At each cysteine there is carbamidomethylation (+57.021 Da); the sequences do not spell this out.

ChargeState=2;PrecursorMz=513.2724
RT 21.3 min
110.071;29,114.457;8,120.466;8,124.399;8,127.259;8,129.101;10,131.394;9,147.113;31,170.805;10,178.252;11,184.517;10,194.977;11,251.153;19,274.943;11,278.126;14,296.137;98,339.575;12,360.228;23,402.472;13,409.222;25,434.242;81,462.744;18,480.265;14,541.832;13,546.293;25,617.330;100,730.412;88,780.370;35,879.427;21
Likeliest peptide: TGHLAAN(deam)NVK
Certainty: 0.80
Not ruled out: TGHLAANN(deam)VK (confidence 0.20)
Measured neutral mass: 1024.530 Da
Annotation (best match): [(110.071, "imm(H)"), (129.101, "y1-18"), (147.113, "y1"), (251.153, "HL internal"), (278.126, "b3-18"), (296.137, "b3"), (360.228, "y3"), (409.222, "b4"), (434.242, "y8^2+"), (462.744, "y9^2+"), (480.265, "b5"), (546.293, "y5"), (617.330, "y6"), (730.412, "y7"), (780.370, "b8"), (879.427, "b9")]

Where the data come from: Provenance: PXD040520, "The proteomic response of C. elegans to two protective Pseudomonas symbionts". This sample is of Caenorhabditis elegans origin. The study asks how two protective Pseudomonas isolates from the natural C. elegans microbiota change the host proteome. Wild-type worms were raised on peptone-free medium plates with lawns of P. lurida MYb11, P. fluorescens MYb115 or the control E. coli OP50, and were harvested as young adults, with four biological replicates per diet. The peptides result from digestion with trypsin. Instrument: Orbitrap Fusion Lumos (fragmentation by HCD).